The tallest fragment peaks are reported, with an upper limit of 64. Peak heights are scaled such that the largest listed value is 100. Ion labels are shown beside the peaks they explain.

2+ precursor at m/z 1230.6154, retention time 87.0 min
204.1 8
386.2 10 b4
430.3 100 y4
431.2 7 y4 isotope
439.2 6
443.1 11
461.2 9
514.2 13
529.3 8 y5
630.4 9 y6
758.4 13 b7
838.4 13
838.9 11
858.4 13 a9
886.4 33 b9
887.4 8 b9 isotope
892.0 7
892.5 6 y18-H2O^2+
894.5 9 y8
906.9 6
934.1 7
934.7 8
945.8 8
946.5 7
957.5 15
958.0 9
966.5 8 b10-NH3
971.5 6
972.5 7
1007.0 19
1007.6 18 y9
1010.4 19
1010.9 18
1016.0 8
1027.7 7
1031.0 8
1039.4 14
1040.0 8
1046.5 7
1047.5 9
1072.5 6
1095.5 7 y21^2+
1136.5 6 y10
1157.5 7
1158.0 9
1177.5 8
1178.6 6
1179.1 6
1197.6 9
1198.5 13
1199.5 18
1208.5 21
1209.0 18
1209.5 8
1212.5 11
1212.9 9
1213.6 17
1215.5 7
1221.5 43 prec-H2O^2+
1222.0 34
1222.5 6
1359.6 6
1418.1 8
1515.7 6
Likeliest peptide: GRGDWSVGAPGGVQEITYTVPADK
Reliability: 0.99
Mods: none | Formula: C108H166N30O36 | Calculated monoisotopic mass: 2459.2081 Da | Error: +3.3 ppm | Explained intensity: 37% | Taxon: Homo sapiens | Stretches of unproven order: G1-G3, W5-V7, G8-A9, P10-Q14, T17-Y18, P21-K24

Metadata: The sample was taken from Homo sapiens. The proteins had been digested by trypsin. Instrument = Orbitrap Fusion Lumos; fragmentation = HCD. Fragment m/z values are accurate only to about 0.5.